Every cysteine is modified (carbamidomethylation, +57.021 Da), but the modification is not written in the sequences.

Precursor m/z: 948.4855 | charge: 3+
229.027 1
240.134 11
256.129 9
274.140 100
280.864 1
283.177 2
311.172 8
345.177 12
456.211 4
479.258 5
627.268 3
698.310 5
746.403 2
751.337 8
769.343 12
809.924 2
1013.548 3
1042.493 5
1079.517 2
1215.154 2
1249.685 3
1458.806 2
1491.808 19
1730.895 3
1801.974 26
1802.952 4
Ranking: {"TDEEAKILLHVEIPAAAPATGEGGGAAPAS": "60%"}
Observed mass: 2842.435 Da
Peak annotations: 274.140 -> y_3, 1801.974 -> b_17, 1491.808 -> b_13, 345.177 -> y_4, 240.134 -> internal PAA, 256.129 -> y_3-H2O, 311.172 -> internal PAAA, 698.310 -> y_9-H2O, 1042.493 -> y_13, 479.258 -> internal LHVE, 456.211 -> internal PATGE, 1249.685 -> b_11, 1013.548 -> b_9, 746.403 -> b_13++

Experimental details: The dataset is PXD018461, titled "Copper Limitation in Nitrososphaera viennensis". The sample originates from Nitrososphaera viennensis EN76. The proteins had been digested by trypsin. The spectra were recorded on Q Exactive Plus. Multiply charged fragments may be listed at their singly charged m/z, since the data were charge-deconvoluted.